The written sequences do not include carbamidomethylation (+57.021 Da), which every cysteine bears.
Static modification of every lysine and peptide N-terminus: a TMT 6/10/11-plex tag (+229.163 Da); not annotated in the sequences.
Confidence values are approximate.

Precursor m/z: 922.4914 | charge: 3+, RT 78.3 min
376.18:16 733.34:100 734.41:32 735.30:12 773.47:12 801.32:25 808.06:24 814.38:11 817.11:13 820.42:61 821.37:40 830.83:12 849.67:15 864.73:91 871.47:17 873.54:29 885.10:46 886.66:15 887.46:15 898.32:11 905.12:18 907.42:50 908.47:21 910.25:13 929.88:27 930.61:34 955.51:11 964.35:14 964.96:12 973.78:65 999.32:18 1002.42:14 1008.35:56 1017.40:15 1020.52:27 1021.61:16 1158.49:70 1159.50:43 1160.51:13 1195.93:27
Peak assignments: 376.18 y1, 733.34 y4, 820.42 y5, 907.42 y6, 1020.52 y7, 801.32 b5, 1002.42 b7, 1158.49 b9, 773.47 b13(2+), 817.11 b14(2+), 929.88 b16(2+), 973.78 b17(2+), 1017.40 b18(2+), 1195.93 b21(2+), 898.32 b6-NH3, 964.35 b17-H2O(2+), 873.54 b15(2+) or y15-H2O(2+), 734.41 y4 isotope, 821.37 y5 isotope, 908.47 y6 isotope, 1021.61 y7 isotope, 1159.50 b9 isotope
Sequences that fit: {"VEDEVNSGVSQDGSLLSSPFLK": 0.90}
Mods: only the fixed ones | Molecular formula: C115[13C]8H199N27[15N]2O42 | Theoretical neutral mass: 2764.4536 Da | Precursor mass error: -0.5 ppm | Share of listed intensity explained: 63% | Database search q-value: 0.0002 | Observed mass: 2764.452 Da

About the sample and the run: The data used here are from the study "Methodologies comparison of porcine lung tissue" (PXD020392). Material from Sus scrofa domesticus was analysed. Lung proteins extracted by boiling in SDS/NP-40 lysis buffer, BCA and in-gel quantitation, TMT 11-plex labelling, peptide fractionation, Orbitrap LC-MS with MS2, SPS-MS3 or RTS-MS3 acquisition. Experimental condition: material: lung tissue; tmt mix: control and hydrogen sulfide inhalation lung samples; fraction: fraction 4. Digest: trypsin. MS instrument: Orbitrap Fusion Lumos | fragmentation: CID. Fragment m/z values are accurate only to about 0.5.